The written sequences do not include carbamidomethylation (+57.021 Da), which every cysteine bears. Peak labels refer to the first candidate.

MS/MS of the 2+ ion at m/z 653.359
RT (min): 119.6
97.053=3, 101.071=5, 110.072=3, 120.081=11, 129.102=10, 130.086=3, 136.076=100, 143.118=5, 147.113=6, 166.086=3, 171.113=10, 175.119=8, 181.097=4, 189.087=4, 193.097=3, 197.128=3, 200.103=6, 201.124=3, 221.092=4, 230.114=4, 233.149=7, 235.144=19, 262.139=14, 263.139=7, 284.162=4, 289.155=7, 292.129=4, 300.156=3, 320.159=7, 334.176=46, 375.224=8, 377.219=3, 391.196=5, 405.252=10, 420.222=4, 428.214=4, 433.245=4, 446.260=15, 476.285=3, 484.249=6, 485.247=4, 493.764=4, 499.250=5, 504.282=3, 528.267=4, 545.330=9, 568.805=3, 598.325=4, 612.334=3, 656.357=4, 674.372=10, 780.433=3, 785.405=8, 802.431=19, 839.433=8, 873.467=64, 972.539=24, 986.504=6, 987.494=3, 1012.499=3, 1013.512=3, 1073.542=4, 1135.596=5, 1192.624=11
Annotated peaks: 147.113 y1; 262.139 y2; 375.224 y3; 446.260 y4; 545.330 y5; 674.372 y6; 802.431 y7; 873.467 y8; 972.539 y9; 1135.596 y10; 1192.624 y11; 171.113 b2; 334.176 b3; 433.245 b4; 504.282 b5; 129.102 y1-H2O; 130.086 y1-NH3; 656.357 y6-H2O; 785.405 y7-NH3; 143.118 a2; 405.252 a4; 476.285 a5; 193.097 internal-GY-CO; 200.103 internal-AQ; 221.092 internal-GY; 235.144 internal-YV-CO; 263.139 internal-YV; 300.156 internal-EVA; 320.159 internal-GYV; 391.196 internal-GYVA; 428.214 internal-VAQE; 101.071 imm. Q; 136.076 imm. Y
Matches: {"IGYVAQEVAIDK": "tentative", "LGYVAQEVAIDK": "tentative"}
The sequence fits with Ile and with Leu.
Measured neutral mass: 1304.703 Da

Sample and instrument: The proteins had been digested by trypsin. Fragmentation by HCD; spectra measured on Q Exactive.